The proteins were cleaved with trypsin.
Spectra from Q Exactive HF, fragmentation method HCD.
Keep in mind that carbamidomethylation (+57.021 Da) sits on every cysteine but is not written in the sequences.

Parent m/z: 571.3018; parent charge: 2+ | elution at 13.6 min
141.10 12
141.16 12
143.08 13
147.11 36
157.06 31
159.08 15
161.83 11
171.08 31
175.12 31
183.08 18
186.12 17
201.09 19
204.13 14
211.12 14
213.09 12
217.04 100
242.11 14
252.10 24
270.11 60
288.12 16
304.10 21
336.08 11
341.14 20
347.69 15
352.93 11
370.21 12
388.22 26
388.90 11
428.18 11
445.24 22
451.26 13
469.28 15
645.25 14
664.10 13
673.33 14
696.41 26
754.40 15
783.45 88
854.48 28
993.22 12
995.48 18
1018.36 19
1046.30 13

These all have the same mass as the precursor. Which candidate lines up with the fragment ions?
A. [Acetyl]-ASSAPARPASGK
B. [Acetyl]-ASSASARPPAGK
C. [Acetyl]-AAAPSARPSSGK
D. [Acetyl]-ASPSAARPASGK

Option B: [Acetyl]-ASSASARPPAGK.

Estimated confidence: 0.99
Fragment annotation: 147.11 -> y(1); 159.08 -> int(SA); 183.08 -> b(2)-H2O; 186.12 -> y(2)-H2O; 201.09 -> b(2); 204.13 -> y(2); 270.11 -> b(3)-H2O; 288.12 -> b(3); 341.14 -> b(4)-H2O; 428.18 -> b(5)-H2O; 469.28 -> y(5); 673.33 -> b(7); 696.41 -> y(7); 783.45 -> y(8); 854.48 -> y(9); 995.48 -> b(11)